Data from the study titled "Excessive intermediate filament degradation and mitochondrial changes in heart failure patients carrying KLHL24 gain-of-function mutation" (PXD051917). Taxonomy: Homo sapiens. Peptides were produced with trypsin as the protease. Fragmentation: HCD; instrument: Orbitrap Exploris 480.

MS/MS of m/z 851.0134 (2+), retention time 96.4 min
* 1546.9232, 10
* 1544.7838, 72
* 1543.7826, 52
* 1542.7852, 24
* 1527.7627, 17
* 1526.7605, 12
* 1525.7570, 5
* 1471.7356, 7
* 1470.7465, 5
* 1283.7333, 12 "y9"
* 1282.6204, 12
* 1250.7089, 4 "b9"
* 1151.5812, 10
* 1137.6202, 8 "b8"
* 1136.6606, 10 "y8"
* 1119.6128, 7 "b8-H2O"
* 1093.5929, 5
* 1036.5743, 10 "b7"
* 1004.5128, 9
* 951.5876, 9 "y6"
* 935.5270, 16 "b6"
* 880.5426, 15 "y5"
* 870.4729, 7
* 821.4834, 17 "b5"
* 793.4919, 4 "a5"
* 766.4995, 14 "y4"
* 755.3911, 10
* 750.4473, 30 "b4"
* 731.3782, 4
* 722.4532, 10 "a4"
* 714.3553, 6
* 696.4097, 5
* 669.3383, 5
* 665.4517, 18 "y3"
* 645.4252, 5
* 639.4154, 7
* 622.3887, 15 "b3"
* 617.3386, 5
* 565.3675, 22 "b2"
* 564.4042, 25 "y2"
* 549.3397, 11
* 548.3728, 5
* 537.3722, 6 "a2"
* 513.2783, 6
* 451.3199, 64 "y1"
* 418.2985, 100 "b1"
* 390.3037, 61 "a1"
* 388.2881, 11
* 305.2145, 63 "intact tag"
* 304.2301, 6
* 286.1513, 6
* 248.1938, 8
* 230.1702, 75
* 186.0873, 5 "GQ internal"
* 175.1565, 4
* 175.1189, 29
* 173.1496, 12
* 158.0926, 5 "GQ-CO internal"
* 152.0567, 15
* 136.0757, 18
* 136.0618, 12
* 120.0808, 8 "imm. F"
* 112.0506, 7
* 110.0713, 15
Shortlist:
  [+304.2071]-IFGQANTTLK[+304.2071] [99%]
Modified residues: a TMTpro tag on the N-terminus and a TMTpro tag on K10 | Mass error: +0.3 ppm | Backbone bonds with an ion: 9 of 9 | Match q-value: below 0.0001 | Protein match: Long-chain-fatty-acid--CoA ligase 1 (ACSL1, P33121) | Species: Homo sapiens | Precursor neutral mass: 1700.012 Da | Order not shown by the fragments: none
Looks chimeric with: [+304.2071]-LMFSSVNSNLQR (2+), giving 175.1189: y1 | 549.3397: b2 | 617.3386: y5 | 696.4097: b3 | 731.3782: y6 | 870.4729: b5 | 1004.5128: y9 | 1151.5812: y10 | 1282.6204: y11